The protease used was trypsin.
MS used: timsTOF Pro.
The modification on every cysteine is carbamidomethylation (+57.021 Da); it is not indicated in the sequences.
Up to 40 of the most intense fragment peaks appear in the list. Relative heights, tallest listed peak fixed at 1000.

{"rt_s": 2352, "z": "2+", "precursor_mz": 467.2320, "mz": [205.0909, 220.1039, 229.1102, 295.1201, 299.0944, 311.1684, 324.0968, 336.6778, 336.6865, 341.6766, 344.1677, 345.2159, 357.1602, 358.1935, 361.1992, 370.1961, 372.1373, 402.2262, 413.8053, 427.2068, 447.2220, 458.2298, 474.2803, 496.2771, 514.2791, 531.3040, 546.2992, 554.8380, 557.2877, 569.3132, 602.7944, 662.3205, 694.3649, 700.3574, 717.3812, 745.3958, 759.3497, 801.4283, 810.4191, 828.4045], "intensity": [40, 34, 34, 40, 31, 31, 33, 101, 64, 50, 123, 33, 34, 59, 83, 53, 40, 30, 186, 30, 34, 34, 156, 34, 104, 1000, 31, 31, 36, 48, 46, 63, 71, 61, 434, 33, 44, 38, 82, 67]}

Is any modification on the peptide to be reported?
No, none to report.

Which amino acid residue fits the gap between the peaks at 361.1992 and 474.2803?
The match is leucine or isoleucine (L/I): gap 113.0811, residue mass 113.0841.

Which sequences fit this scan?
DTWGLWR
Certainty: secure, 99%

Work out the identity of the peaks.
ion	m/z
y2-17	344.1677
y2	361.1992
prec-18(2+)	458.2298
y3	474.2803
y4-17	514.2791
y4	531.3040
y5-17	700.3574
y5	717.3812
b6	759.3497

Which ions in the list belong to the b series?
b6.

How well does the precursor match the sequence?
The computed m/z is 467.2325; the error is therefore -1.1 ppm.

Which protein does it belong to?
FAD-dependent dehydrogenase (CCNA_01490, A0A0H3C7H0), residues 138 to 144.

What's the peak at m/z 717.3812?
The ion at m/z 717.3812 is y5, corresponding to the last 5 residues (WGLWR), charge 1+.